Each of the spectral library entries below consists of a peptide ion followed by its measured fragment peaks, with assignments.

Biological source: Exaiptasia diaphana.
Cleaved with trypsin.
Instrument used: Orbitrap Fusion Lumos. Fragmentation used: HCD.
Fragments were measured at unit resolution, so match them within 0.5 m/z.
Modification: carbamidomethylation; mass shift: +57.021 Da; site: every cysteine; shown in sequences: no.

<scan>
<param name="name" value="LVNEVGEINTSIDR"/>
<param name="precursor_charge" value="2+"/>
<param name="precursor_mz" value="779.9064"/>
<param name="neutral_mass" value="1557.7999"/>
<m_z>129.2 136.2 141.1 173.2 175.2 185.2 186.2 201.3 213.2 216.2 229.2 244.1 266.2 269.2 284.2 287.2 297.2 301.3 315.3 327.3 343.2 361.3 386.4 392.3 397.3 414.3 432.3 438.1 456.3 531.4 532.4 628.4 629.4 632.5 689.0 705.4 762.4 774.4 791.5 801.4 802.5 818.5 845.5 846.4 863.5 874.5 947.6 962.7 975.6 1004.6 1005.6 1062.5 1103.7 1104.6 1119.6 1176.6 1177.6 1245.7 1246.7 1263.6 1264.6 1346.7 1376.7 1377.8</m_z>
<int>17 30 46 12 52 34 43 19 19 26 13 30 14 17 20 19 12 33 13 20 22 13 14 14 12 19 27 13 19 29 16 60 19 20 29 22 13 16 26 31 14 26 13 19 17 16 14 21 13 100 43 12 35 18 15 48 20 15 12 72 42 16 48 25</int>
<ion>"" "" "" "" "y1" "a2" "" "" "b2" "" "" "" "" "" "" "" "" "" "" "b3" "" "" "" "" "" "" "" "" "b4" "" "" "" "" "" "" "y6" "" "" "" "y7-NH3" "y7-NH3 M+1" "y7" "" "" "" "" "y8" "" "" "y9" "y9 M+1" "" "y10" "y10 M+1" "" "" "" "" "" "" "" "y12" "" ""</ion>
</scan>
Conf.: confident, 99%

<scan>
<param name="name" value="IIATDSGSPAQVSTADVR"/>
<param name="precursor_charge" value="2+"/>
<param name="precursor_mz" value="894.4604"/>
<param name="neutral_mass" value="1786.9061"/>
<m_z>129.1 136.1 173.2 175.1 185.1 186.1 199.2 200.2 227.2 228.3 242.2 244.2 258.1 270.1 274.2 275.2 288.1 297.2 298.2 375.2 389.3 396.3 399.3 401.3 432.3 460.3 483.3 501.3 502.2 514.4 519.4 522.4 561.3 596.4 614.3 648.4 649.4 727.4 747.5 748.5 770.4 858.6 875.5 876.5 877.5 946.5 947.6 1026.6 1043.6 1044.6 1045.7 1112.6 1130.6 1131.6 1187.7 1188.7 1256.7 1274.7 1275.7 1389.7 1390.8 1490.8 1491.7 1561.9</m_z>
<int>8 4 6 12 6 4 54 5 33 5 4 4 4 5 66 6 5 8 14 4 6 4 5 5 4 5 5 5 5 4 4 9 8 4 6 31 8 4 17 6 5 4 12 9 4 7 5 4 100 44 4 4 18 7 30 12 4 25 13 14 9 7 4 11</int>
<ion>"" "" "" "y1" "" "" "a2" "" "b2" "" "" "" "" "a3" "y2" "" "" "" "b3" "" "y3" "" "b4" "" "" "y4" "" "" "" "b5" "" "y10^2" "y5" "" "" "y6" "y6 M+1" "b8-H2O" "y7" "y7 M+1" "" "y8-NH3" "y8" "y8 M+1" "" "y9" "y9 M+1" "y10-NH3" "y10" "y10 M+1" "" "y11-H2O" "y11" "y11 M+1" "y12" "y12 M+1" "y13-H2O" "y13" "y13 M+1" "y14" "y14 M+1" "y15" "y15 M+1" "y16"</ion>
</scan>
Conf.: confident, 99%